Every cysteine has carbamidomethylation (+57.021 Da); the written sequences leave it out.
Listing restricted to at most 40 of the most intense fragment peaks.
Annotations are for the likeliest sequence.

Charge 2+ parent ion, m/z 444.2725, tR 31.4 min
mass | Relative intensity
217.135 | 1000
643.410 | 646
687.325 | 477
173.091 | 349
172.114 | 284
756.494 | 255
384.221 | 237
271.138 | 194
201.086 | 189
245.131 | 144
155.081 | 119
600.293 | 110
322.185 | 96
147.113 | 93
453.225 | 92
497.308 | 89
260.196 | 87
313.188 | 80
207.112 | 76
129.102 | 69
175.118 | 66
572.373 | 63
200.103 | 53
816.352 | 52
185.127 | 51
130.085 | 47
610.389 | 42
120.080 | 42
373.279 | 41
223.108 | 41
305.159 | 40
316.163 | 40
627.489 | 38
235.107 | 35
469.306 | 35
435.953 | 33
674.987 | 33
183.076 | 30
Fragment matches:
147.113	y1
260.196	y2
373.279	y3
572.373	y5
643.410	y6
756.494	y7
245.131	b2
316.163	b3
129.102	y1-H2O
130.085	y1-NH3
217.135	a2
185.127	int(LA)
200.103	int(AQ)
271.138	int(AQA)
313.188	int(LAQ)
384.221	int(LAQA)
Candidate sequences:
#1 MLAQALIK: 0.99
Modified residues: none; Elemental formula: C40H74N10O10S; Calculated monoisotopic mass: 886.5310 Da; Precursor error: -0.6 ppm; Matched intensity: 57%; Bonds covered: 6 of 7

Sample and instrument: Enzyme used for proteolysis: trypsin. Fragment spectra were generated by HCD and measured on Orbitrap Exploris 480.